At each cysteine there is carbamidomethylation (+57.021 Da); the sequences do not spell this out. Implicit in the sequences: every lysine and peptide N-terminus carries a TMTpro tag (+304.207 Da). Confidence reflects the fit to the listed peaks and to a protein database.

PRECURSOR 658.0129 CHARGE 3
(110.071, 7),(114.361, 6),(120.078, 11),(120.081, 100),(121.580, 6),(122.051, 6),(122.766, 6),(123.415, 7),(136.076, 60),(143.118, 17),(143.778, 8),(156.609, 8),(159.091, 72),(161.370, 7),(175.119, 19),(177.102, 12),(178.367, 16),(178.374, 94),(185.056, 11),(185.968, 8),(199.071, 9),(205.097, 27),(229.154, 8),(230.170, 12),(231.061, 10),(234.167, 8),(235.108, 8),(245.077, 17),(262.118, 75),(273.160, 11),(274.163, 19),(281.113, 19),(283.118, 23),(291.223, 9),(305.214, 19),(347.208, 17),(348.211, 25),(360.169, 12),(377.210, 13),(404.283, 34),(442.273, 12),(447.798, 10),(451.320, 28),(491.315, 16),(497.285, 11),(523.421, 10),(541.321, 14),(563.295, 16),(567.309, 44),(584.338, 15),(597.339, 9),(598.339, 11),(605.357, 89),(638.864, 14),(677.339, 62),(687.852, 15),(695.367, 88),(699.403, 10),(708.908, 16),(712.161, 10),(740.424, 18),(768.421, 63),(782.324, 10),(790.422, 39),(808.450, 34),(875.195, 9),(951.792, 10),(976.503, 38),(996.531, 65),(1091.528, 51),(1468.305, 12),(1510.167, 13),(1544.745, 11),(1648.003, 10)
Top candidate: VSNYIDWINSVMAR
Chance of being right: 99%
Molecular formula: C82[13C]7H139N21[15N]2O25S
Calculated monoisotopic mass: 1971.0209 Da
Precursor mass error: -2.0 ppm
Cleavages seen: 10 of 13
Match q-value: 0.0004
Protein's organism: Mus musculus
Order not shown by the fragments: S10-A13
Interpreted peaks: y1 175.119; y5 563.295; y6 677.339; y7 790.422; y8 976.503; y9 1091.528; b1 404.283; b2 491.315; b3 605.357; b4 768.421; b6 996.531; y3-NH3 360.169; a4 740.424; Y immonium 136.076; W immonium 159.091; whole tag 305.214

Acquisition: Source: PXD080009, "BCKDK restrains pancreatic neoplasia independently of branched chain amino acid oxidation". Sample species: Mus musculus. Mouse pancreas tissue from a KRAS G12D PanIN model was analysed to study the role of BCKDK and BCKDH complex loss in pancreatic neoplasia. Phosphopeptides were enriched and quantified with TMT 16-plex labelling. Sample details: material: pancreas tissue; extract: phosphopeptide enrichment (Fe-NTA). Proteolysis was carried out with trypsin. Instrument: Orbitrap Fusion Lumos; fragmentation: HCD.